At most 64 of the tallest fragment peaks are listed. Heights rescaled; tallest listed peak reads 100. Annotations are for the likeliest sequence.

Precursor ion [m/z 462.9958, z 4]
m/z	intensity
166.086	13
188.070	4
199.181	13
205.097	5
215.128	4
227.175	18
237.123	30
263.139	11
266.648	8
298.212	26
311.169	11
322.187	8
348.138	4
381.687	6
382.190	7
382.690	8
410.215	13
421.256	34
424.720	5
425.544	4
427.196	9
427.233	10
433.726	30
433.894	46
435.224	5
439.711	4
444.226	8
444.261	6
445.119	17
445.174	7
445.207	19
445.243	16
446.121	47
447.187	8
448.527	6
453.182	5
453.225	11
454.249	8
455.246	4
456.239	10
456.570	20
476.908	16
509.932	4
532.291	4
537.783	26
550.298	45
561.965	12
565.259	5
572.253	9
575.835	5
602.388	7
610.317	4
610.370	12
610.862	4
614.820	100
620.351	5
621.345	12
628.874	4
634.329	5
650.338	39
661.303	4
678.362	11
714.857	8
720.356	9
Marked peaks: 166.086 [y1 +F], 322.187 [y2 +R], 421.256 [y3 +V], 550.298 [y4 +E], 311.169 [y5++ +A], 678.362 [y6 +G], 537.783 [b9++], 614.820 [b11++ +PG], 410.215 [b11+++], 650.338 [b12++ +A], 433.894 [b12+++], 714.857 [b13++ +E], 476.908 [b13+++], 509.932 [b14+++ +V], 561.965 [b15+++ +R], 532.291 [y4-H2O], 266.648 [y4-H2O++], 453.225 [y8-NH3++], 455.246 [b8-H2O++]
Call: GREDIVKEFPGAEVRF, highly likely, 90%
Modified residues: none; Formula: C83H129N23O25; Explained intensity: 47%; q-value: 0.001; Protein: Divinyl chlorophyllide a 8-vinyl-reductase, chloroplastic (CHLRE_01g042800v5, A8HMQ3); Termini: one end was not made by the enzyme

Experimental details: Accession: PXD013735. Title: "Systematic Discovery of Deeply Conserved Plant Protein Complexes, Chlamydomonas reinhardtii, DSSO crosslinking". The sample was prepared from Chlamydomonas reinhardtii. Native lysate fractionated on BioSep SEC-s-4000; fractions crosslinked with 0.5 mM DSSO for 1 h, ultrafiltered, reduced/alkylated, digested with trypsin or chymotrypsin, C18 desalted; Orbitrap Fusion Lumos, 135 min data-dependent MS2 (CID) and MS3 (HCD) crosslink method. Experimental condition: run type: fraction series; strain: UTEX 90; material: whole-cell native extract; treatment: DSSO crosslinking (0.5 mM, 1 hour); extract: size exclusion chromatography fraction of native extract; fraction: SEC fraction 13. Enzyme: chymotrypsin. MS instrument: Orbitrap Fusion Lumos | fragmentation: CID.